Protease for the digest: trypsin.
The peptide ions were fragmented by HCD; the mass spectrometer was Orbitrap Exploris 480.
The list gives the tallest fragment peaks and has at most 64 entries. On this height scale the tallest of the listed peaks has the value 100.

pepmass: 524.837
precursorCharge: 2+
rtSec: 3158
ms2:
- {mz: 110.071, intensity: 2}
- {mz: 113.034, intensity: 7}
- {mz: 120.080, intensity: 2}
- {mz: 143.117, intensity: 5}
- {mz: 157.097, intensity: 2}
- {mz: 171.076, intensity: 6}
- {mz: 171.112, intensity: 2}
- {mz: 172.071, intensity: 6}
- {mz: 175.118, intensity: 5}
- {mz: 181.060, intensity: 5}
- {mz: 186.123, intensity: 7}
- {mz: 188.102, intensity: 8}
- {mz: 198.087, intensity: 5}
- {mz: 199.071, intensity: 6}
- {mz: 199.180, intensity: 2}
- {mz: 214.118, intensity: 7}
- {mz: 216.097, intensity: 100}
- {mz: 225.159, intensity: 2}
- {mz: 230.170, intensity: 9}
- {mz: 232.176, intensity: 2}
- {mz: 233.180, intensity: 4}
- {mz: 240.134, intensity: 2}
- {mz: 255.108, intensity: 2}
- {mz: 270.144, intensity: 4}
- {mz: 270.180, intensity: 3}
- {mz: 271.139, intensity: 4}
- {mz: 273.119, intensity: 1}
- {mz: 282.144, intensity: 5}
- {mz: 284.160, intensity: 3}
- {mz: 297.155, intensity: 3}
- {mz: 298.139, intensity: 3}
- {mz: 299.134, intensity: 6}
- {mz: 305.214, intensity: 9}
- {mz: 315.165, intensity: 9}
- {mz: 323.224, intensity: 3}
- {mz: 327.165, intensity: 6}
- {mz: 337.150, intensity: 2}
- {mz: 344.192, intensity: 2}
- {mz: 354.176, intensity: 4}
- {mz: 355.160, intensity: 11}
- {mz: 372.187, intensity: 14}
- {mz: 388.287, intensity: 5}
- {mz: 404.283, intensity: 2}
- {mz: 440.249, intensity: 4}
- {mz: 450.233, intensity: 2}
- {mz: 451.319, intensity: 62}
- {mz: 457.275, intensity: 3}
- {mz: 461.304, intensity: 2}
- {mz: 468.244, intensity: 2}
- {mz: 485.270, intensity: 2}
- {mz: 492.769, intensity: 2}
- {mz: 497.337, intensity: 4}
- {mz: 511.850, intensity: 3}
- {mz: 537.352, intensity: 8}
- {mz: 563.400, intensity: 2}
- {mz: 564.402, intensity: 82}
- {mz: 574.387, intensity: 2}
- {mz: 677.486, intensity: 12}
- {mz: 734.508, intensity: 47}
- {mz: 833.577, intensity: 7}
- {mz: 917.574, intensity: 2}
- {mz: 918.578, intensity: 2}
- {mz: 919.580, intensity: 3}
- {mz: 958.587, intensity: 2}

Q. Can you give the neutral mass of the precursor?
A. Take the m/z, subtract 1.00728, multiply what remains by 2, and you get 1047.659 Da.

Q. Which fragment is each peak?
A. 451.319: y1; 564.402: y2; 677.486: y3; 734.508: y4; 833.577: y5; 216.097: b2; 315.165: b3; 372.187: b4; 485.270: b5; 198.087: b2-H2O; 199.071: b2-NH3; 297.155: b3-H2O; 298.139: b3-NH3; 354.176: b4-H2O; 355.160: b4-NH3; 468.244: b5-NH3; 188.102: a2; 344.192: a4; 457.275: a5; 143.117: int GI-CO; 157.097: int VG; 171.112: int GI; 186.123: int NV-CO; 214.118: int NV; 270.180: int VGI; 271.139: int NVG; 305.214: intact tag

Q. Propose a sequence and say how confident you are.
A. TNVGILK(+304.21) [98%]